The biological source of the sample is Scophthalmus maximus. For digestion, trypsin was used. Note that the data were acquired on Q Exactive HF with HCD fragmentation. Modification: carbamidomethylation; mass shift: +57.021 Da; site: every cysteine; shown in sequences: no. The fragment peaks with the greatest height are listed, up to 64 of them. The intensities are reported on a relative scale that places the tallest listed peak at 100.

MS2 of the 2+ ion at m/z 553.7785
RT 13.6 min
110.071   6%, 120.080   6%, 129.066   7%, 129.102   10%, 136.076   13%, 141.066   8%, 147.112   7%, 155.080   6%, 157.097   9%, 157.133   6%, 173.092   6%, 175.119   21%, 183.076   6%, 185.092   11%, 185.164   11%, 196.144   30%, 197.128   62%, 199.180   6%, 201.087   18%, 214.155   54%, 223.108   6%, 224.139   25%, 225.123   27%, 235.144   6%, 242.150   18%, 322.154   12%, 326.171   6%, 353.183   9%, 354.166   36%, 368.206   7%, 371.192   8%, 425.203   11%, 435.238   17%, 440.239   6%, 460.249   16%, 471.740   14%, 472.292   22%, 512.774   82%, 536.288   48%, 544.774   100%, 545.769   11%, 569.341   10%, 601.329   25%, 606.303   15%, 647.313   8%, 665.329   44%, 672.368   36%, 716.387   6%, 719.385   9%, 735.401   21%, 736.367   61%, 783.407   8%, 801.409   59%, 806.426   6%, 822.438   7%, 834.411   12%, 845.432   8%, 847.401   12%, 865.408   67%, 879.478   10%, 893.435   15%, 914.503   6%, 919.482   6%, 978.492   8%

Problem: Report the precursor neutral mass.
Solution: 1105.542 Da. Working: subtract the proton mass 1.00728 from the m/z, then multiply by 2.

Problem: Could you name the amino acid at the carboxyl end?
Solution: The residue is arginine (R).

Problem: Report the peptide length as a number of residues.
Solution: 9 residues.

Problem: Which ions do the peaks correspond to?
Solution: 544.77 precursor-H2O(2+) | 865.41 y7 | 736.37 y6 | 801.41 y7-CH4SO | 214.16 a2 | 536.29 y4 | 665.33 y5 | 672.37 y6-CH4SO | 354.17 b3-NH3 | 225.12 b2-NH3 | 601.33 y5-CH4SO | 224.14 b2-H2O | 175.12 y1 | 201.09 EA internal | 242.15 b2 | 435.24 y3 | 847.40 y7-H2O | 322.15 y2 | 425.20 b4-NH3 | 353.18 b3-H2O | 371.19 b3 | 978.49 y8 | 647.31 y5-H2O | 173.09 EA-CO internal | 183.08 EA-H2O internal

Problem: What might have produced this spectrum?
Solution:
1. QLEAETLM[Oxidation]R (confidence 99%)

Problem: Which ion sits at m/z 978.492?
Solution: The peak at m/z 978.492 comes from y8, that is, the last 8 residues (LEAETLMR), charge 1+.

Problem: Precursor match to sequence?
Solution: Error -1.2 ppm vs. calculated m/z 553.7792.

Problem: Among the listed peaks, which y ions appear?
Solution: y1, y2, y3, y4, y5, y6, y7 and y8.